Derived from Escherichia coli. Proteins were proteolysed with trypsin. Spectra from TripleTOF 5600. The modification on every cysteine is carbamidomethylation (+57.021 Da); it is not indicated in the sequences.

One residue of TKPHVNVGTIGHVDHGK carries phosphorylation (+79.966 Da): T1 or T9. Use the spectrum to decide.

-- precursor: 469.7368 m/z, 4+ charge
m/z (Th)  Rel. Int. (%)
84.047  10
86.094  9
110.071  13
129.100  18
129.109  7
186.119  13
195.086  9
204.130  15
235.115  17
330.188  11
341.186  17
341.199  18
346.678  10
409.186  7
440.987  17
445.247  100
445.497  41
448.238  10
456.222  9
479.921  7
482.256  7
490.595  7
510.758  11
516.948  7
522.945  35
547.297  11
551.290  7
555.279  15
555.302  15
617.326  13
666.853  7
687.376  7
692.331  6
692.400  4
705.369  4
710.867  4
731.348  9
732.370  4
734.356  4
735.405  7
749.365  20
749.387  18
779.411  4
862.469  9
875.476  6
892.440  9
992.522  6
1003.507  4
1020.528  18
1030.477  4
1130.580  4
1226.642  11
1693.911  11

The site turns out to be T1: T(+79.97)KPHVNVGTIGHVDHGK. The fragment evidence, y15+++ at 522.945, y12++ at 617.326 and y10 at 1020.528, agrees with T1 but not with T9.

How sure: very strong
Identified fragments: 86.094 imm(L/I), 110.071 imm(H), 195.086 b3-H2O++, 330.188 b6-H3PO4++, 341.199 y3, 346.678 y6++, 409.186 internal GHVD, 445.247 precursor-H3PO4++++, 445.497 precursor-H3PO4++++ 13C, 456.222 y4, 482.256 y9++, 490.595 y14+++, 510.758 y10++, 522.945 y15+++, 551.290 y11-H2O++, 555.279 y5, 617.326 y12++, 666.853 y13++, 710.867 b13++, 731.348 y7-H2O, 749.365 y7, 862.469 y8, 1003.507 y10-NH3, 1020.528 y10